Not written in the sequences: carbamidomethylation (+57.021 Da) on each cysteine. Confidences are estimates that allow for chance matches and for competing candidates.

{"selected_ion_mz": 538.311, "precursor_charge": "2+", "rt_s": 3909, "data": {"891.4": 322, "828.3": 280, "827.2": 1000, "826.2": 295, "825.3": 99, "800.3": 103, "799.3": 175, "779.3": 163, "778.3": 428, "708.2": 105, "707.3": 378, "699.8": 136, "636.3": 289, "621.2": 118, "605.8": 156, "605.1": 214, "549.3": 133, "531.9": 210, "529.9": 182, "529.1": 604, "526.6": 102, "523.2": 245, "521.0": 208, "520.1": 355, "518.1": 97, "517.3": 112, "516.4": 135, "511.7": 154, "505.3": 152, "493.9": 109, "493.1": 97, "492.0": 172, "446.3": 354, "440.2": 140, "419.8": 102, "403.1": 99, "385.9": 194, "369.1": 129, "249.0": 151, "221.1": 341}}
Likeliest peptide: LAIAASSLW[+15.9949]K - moderate
Neutral mass: 1074.607 Da
Identified fragments: {"549.3": "y4", "636.3": "y5", "707.3": "y6", "778.3": "y7", "891.4": "y8", "446.3": "y8(2+)", "369.1": "b4", "440.2": "b5", "529.1": "p-18(2+)", "708.2": "y6 isotope", "779.3": "y7 isotope"}

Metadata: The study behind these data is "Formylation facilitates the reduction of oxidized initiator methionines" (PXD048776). Taxon: Escherichia coli. Sample conditions: method: C18 nanoLC, Orbitrap Fusion Lumos, positive mode, DDA CID. Enzymatic digestion was performed using trypsin. Fragmentation mode: CID. Fragment masses are of low resolution, good to about 0.5 m/z.